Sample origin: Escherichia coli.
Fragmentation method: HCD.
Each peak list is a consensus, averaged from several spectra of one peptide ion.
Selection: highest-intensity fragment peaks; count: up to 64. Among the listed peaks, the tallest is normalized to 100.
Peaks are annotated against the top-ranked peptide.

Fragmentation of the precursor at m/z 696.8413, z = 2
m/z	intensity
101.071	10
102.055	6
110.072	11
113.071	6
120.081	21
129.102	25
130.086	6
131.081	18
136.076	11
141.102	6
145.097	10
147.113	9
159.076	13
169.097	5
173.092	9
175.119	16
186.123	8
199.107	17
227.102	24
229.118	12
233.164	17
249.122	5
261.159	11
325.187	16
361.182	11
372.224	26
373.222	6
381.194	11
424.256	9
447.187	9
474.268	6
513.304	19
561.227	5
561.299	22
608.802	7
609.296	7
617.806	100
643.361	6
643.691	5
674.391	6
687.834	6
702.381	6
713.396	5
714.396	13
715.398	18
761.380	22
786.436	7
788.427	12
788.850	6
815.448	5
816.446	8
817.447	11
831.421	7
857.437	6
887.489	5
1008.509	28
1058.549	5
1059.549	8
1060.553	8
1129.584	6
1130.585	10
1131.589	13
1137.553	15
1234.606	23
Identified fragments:
175.119: y1
361.182: y3
474.268: y4
561.299: y5
788.427: y7
1008.509: y8
1137.553: y9
1234.606: y10
617.806: y10 2+
159.076: b2
608.802: y10-H2O 2+
609.296: y10-NH3 2+
131.081: a2
687.834: p-H2O 2+
447.187: int(PEY[+57.0215])
561.227: int(PEY[+57.0215]N)
102.055: immonium E
136.076: immonium Y
Ranked matches:
- GTPEY[+57.0215]NISLGER	0.99
Modifications: carbamidomethylation on Y5 | Molecular formula: C59H93N17O22 | Calculated mass: 1391.6681 Da | Bond coverage: 8 of 11 | Taxon: Escherichia coli | Order not shown by the fragments: G1-T2, N6-I7, G10-E11